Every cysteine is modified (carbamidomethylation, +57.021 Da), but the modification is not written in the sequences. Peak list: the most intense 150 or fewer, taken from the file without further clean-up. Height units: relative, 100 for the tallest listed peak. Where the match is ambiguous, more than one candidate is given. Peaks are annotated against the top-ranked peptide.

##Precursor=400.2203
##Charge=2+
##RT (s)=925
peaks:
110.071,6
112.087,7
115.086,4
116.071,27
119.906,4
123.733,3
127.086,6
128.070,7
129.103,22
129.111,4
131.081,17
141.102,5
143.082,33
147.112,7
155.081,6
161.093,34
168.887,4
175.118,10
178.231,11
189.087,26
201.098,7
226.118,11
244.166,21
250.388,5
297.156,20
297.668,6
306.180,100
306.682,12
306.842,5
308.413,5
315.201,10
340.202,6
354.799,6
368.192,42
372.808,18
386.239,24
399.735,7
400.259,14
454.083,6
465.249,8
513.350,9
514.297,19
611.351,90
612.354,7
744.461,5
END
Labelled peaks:
ion	m/z
internal AA-CO	115.086
y1-H2O	129.103
internal AA	143.082
y1	147.112
a2	161.093
b2	189.087
internal PQ	226.118
y2	244.166
internal PQA	297.156
y6-NH3++	297.668
y6++	306.180
y6++ 13C	306.682
y3	315.201
internal PQAA	368.192
y4	386.239
internal PQAAP	465.249
y5	514.297
y6	611.351
y6 13C	612.354
Assignment: STPQAAPK
Estimated confidence: confident
Mods: none; Calculated mass: 798.4236 Da; Mass error: +3.1 ppm; Bond coverage: 6 of 7; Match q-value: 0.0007; Order not fixed by the main ion series: S1-T2

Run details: Digestion protease: trypsin. Peptides were fragmented with HCD and the spectra were recorded on Orbitrap Fusion Lumos.